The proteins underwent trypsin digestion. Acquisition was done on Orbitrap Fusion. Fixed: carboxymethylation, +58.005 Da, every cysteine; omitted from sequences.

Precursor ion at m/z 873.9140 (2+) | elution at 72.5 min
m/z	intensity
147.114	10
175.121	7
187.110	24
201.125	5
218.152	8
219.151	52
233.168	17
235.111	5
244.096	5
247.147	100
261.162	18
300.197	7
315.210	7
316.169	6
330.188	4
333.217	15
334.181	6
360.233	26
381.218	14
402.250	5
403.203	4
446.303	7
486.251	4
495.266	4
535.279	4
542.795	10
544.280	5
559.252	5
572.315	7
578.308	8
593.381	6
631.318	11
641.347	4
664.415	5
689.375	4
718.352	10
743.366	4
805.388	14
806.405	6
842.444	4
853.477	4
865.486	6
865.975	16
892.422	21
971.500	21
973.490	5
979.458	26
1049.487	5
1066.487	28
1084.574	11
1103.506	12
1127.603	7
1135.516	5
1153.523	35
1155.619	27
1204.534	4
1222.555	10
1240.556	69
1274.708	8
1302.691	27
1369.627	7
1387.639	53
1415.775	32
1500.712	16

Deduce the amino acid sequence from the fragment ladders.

Taking the precursor at m/z 873.9140 with its charge of 2+, we get a neutral mass of 1745.813 Da.

y ions in order from the C-terminus, measured from water plus a proton (19.018):
y1 147.114: +128.096 = K
y2 218.152: +71.038 = A
y3 381.218: +163.066 = Y
y4 544.280: +163.062 = Y
y5 631.318: +87.038 = S
y6 718.352: +87.034 = S
y7 805.388: +87.036 = S
y8 892.422: +87.034 = S
y9 979.458: +87.036 = S
y10 1066.487: +87.029 = S
y11 1153.523: +87.036 = S
y12 1240.556: +87.033 = S
y13 1387.639: +147.083 = F
y14 1500.712: +113.073 = L/I
The gap from the last y ion to the whole peptide (MH+) is 246.11, which corresponds to perhaps M(+15.99) + V (order unknown)

Beginning at a proton (1.007), read the b ions from the N-terminus:
b2 247.147: +246.140 = perhaps F + V (order unknown)
b3 360.233: +113.086 = L/I

What the steps support is [246.140]LFSSSSSSSSYYAK; they leave the rest open. L stands for leucine or isoleucine, which have the same mass.

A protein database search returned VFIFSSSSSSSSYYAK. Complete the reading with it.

VF accounts for the 246.140 gap (calc. 246.137).
Its calculated mass is 1745.815 Da, and the precursor gives 1745.813.

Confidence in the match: 99%
Interpreted peaks: 247.147 b2, 1240.556 y12, 1387.639 y13, 219.151 a2, 1153.523 y11, 1066.487 y10, 979.458 y9, 360.233 b3, 892.422 y8, 261.162 internal-FI, 233.168 internal-FI-CO, 1500.712 y14, 381.218 y3, 805.388 y7, 631.318 y5, 147.114 y1, 718.352 y6, 1222.555 y12-H2O, 218.152 y2, 1369.627 y13-H2O, 235.111 internal-FS, 544.280 y4, 1135.516 y11-H2O, 201.125 y2-NH3, 495.266 internal-FIFS